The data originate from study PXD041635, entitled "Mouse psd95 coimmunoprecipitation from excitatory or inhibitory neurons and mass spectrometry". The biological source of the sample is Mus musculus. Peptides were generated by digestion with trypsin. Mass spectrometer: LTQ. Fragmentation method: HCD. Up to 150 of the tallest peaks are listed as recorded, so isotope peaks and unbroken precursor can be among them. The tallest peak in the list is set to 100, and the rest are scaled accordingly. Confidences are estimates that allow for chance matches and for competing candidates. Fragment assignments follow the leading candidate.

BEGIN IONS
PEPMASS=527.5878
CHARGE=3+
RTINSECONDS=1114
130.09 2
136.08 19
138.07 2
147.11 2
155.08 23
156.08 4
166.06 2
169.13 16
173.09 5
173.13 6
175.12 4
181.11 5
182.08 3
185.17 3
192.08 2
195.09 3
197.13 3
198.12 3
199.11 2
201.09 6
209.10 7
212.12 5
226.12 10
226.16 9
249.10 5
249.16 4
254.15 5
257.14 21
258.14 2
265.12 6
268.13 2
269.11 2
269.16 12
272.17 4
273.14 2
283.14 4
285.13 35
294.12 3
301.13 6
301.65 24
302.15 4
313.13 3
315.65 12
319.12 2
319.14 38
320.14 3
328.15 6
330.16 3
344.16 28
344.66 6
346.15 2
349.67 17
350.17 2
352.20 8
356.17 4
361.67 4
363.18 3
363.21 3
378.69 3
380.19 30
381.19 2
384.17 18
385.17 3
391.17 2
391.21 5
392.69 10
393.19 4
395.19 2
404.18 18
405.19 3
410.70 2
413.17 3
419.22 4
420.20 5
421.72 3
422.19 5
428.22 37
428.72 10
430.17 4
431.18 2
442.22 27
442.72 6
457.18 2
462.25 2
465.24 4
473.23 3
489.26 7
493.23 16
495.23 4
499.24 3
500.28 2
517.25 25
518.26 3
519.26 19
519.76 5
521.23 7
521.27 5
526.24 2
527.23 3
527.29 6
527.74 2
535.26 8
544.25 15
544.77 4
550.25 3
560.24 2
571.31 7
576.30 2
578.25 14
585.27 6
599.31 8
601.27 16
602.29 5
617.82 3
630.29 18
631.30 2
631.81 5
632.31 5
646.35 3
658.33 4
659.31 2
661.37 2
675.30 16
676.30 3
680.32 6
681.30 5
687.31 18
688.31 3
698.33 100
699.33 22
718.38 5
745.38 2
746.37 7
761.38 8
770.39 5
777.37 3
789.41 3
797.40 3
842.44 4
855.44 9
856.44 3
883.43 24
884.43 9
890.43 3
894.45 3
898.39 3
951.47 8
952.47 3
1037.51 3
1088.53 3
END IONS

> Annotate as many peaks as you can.
Imm-Y	136.08
int(GP)	155.08
int(PV-CO)	169.13
int(HA-CO)	181.11
y1+	182.08
int(HG)	195.09
int(PV)	197.13
int(PQ-CO)	198.12
int(HA)	209.10
int(PQ)	226.12
int(GPV)	254.15
a2+	257.14
a2+ isotope	258.14
int(GPQ)	283.14
b2+	285.13
y2-H2O+	301.13
b5++	315.65
y2+	319.14
y2+ isotope	320.14
b6++	344.16
b6++ isotope	344.66
y6++	349.67
y6++ isotope	350.17
int(FHA)	356.17
int(PQH)	363.18
int(PGPQ)	380.19
int(PGPQ) isotope	381.19
int(HGPV)	391.21
b7++	392.69
b7++ isotope	393.19
b3-H2O+	404.18
b3-H2O+ isotope	405.19
int(GPQH)	420.20
b3+	422.19
y3-NH3+	430.17
y3-NH3+ isotope	431.18
b8++	442.22
b8++ isotope	442.72
a4+	465.24
b4+	493.23
int(PGPQH)	517.25
int(PGPQH) isotope	518.26
b10++	519.26
b10++ isotope	519.76
y4-H2O+	526.24
y4+	544.25
y10++	544.77
y5+	601.27
a5+	602.29
b5+	630.29
b5+ isotope	631.30
b12++	631.81
b12++ isotope	632.31
a6+	659.31
y6-NH3+	681.30
b6+	687.31
b6+ isotope	688.31
y6+	698.33
y6+ isotope	699.33
y7+	797.40
a8+	855.44
a8+ isotope	856.44
b8+	883.43
b8+ isotope	884.43
y8+	894.45
y9+	951.47
y9+ isotope	952.47
b10+	1037.51
y10+	1088.53

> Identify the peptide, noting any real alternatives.
HFHAHGPVPGPQHY (almost certain, 99%)

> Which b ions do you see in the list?
b2, b3, b4, b5, b6, b7, b8, b10 and b12.